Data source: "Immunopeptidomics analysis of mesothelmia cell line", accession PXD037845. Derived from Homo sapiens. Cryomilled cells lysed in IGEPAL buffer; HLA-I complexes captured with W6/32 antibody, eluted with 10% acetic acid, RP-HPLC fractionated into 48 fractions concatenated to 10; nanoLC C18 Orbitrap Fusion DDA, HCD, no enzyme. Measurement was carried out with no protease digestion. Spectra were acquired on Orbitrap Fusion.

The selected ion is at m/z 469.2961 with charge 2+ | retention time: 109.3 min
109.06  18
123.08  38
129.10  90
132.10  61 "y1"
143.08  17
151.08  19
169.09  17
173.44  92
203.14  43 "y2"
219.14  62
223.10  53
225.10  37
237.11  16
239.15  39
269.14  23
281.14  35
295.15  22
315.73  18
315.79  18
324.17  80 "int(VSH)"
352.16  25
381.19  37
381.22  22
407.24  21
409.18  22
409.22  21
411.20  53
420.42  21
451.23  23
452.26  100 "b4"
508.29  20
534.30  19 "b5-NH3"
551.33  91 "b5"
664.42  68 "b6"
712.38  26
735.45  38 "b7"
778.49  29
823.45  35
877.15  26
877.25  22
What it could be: {"KVSHVLAAL": 0.99}
Share of listed intensity explained: 33%
Bond coverage: 5 of 8
Source protein: Talin-1 (TLN1, Q9Y490)
Protein positions: 1960-1968
Protein's organism: Homo sapiens
Stretches of unproven order: K1-H4